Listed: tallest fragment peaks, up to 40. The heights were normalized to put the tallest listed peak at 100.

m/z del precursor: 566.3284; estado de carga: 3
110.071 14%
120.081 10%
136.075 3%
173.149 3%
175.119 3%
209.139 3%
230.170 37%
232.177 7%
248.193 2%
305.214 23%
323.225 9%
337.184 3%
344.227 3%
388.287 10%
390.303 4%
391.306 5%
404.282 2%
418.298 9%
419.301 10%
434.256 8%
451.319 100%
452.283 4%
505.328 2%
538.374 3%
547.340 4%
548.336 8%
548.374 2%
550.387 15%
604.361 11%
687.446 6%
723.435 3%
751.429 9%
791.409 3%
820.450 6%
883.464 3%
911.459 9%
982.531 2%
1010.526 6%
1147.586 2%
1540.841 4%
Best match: [TMTpro]-ELGFC[Carbamidomethyl]VHVK[TMTpro]
ID confidence: high
Modified residues: a TMTpro tag on the N-terminus, carbamidomethylation on C5 and a TMTpro tag on K9; Precursor mass error: +0.4 ppm; Matched intensity: 62%; Precursor neutral mass: 1695.963 Da
Ions assigned:
immonium H 110.071
immonium F 120.081
intact tag 305.214
y3(2+) 344.227
b1 434.256
y1 451.319
b2 547.340
y2 550.387
b3 604.361
y3 687.446
a4 723.435
b4 751.429
a5 883.464
b5 911.459
a6 982.531
b6 1010.526
b7 1147.586

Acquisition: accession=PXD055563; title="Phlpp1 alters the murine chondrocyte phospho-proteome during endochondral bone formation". This one is from Mus musculus. Experimental condition: material: chondrocytes; extract: total protein (unenriched); fraction: 12. Digest: trypsin. Acquired on Orbitrap Fusion Lumos.